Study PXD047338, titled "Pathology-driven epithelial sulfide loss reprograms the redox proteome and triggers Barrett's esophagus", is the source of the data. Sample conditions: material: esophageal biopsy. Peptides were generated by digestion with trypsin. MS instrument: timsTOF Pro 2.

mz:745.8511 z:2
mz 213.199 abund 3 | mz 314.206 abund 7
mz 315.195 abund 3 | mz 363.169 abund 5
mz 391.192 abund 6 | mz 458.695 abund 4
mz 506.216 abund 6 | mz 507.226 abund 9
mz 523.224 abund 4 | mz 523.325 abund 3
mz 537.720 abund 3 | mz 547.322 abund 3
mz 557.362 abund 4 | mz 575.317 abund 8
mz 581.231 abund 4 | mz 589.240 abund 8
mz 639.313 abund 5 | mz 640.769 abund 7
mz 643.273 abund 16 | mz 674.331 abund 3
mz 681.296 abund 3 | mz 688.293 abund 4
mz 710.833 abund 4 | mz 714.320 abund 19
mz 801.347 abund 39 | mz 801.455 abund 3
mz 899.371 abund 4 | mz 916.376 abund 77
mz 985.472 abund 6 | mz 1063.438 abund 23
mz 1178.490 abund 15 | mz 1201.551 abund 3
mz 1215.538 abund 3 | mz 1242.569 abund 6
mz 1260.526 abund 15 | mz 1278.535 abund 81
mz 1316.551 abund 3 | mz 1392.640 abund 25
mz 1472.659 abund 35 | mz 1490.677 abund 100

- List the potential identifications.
  VITNFN[Deamidated]SAHDTDR
Certainty: almost certain, 99%
Lower-ranked matches: -

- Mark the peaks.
  314.21 [b3], 391.19 [y3], 458.70 [y8^2], 506.22 [y4], 523.22 [y9-H2O^2], 547.32 [a5], 575.32 [b5], 589.24 [y10^2], 643.27 [y5], 714.32 [y6], 801.35 [y7], 916.38 [y8], 985.47 [b9], 1063.44 [y9], 1201.55 [b11], 1260.53 [y11-H2O], 1278.54 [y11], 1316.55 [b12], 1490.68 [p]

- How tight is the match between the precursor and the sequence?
  Computed m/z 745.8471, giving +5.3 ppm error.